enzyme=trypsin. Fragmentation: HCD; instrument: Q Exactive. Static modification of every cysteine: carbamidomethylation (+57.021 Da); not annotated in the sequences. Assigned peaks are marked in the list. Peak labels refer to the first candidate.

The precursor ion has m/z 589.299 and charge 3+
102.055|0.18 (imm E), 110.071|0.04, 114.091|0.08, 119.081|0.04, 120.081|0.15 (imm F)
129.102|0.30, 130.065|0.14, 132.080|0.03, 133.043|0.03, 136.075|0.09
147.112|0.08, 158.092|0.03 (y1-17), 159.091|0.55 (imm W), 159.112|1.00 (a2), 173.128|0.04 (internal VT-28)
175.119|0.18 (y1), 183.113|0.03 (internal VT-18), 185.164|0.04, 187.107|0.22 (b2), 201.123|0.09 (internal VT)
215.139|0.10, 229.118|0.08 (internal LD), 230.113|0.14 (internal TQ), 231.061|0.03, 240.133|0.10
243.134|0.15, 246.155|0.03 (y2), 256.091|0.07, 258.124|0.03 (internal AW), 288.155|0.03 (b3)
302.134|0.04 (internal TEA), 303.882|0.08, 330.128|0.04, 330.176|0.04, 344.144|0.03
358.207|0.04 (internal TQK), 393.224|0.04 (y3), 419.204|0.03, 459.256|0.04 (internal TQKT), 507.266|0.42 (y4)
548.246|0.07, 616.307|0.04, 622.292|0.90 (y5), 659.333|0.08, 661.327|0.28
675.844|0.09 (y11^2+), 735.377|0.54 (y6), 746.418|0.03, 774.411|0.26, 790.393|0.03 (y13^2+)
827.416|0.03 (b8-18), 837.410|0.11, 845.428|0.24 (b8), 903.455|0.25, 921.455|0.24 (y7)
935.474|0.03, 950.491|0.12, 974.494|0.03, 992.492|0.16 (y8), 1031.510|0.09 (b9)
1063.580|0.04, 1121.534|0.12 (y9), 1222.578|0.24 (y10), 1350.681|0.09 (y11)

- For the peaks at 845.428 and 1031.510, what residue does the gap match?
  The peaks are 186.082 apart, matching tryptophan (W) with residue mass 186.079.

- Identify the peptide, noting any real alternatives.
  SVTQKTEAWLDNFAR - 99%

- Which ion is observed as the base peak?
  The ion at m/z 159.112 is a2, corresponding to the first 2 residues (SV), charge 1+, minus CO.

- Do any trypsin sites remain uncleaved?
  It contains 1, located after K5.

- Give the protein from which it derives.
  Dystrophin (DMD, P11532), residues 635 to 649.

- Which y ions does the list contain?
  y1, y2, y3, y4, y5, y6, y7, y8, y9, y10, y11 and y13.